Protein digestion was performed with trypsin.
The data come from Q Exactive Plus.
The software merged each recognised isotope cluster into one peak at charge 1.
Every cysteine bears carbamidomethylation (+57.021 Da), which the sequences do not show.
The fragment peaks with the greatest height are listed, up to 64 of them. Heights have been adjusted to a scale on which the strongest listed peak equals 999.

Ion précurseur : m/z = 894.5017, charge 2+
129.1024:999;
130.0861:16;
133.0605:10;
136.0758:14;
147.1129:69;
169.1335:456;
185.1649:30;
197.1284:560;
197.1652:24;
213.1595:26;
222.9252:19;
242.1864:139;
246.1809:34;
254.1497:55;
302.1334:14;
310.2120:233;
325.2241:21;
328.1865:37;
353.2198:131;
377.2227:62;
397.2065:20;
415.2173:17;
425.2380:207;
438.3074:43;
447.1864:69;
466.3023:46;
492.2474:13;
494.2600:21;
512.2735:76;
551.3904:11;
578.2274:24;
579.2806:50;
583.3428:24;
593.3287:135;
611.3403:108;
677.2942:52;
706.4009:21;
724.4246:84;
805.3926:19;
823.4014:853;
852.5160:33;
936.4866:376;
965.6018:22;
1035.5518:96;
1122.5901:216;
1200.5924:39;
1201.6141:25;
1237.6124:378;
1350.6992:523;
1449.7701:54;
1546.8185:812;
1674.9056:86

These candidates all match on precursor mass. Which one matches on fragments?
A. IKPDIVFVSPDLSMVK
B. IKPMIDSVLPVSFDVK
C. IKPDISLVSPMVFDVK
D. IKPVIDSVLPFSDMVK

D - IKPVIDSVLPFSDMVK.

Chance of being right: 99%
Marked peaks: y(1)-H2O = 129.1024 | y(1)-NH3 = 130.0861 | y(1) = 147.1129 | internal PV-CO = 169.1335 | internal VI-CO = 185.1649 | internal PV = 197.1284 | internal VI = 213.1595 | b(2) = 242.1864 | y(2) = 246.1809 | internal DSV = 302.1334 | internal PVI = 310.2120 | internal KPV = 325.2241 | internal VID = 328.1865 | y(3) = 377.2227 | internal VIDS = 415.2173 | internal PVID = 425.2380 | b(4) = 438.3074 | internal PFSD = 447.1864 | y(4) = 492.2474 | internal PVIDS = 512.2735 | b(5) = 551.3904 | internal PFSDM = 578.2274 | y(5) = 579.2806 | internal PVIDSV = 611.3403 | internal PFSDMV = 677.2942 | b(13)++ = 706.4009 | y(7)-H2O = 805.3926 | y(7) = 823.4014 | b(8) = 852.5160 | y(8) = 936.4866 | b(9) = 965.6018 | y(9) = 1035.5518 | y(10) = 1122.5901 | y(11) = 1237.6124 | y(12) = 1350.6992 | y(13) = 1449.7701 | y(14) = 1546.8185 | y(15) = 1674.9056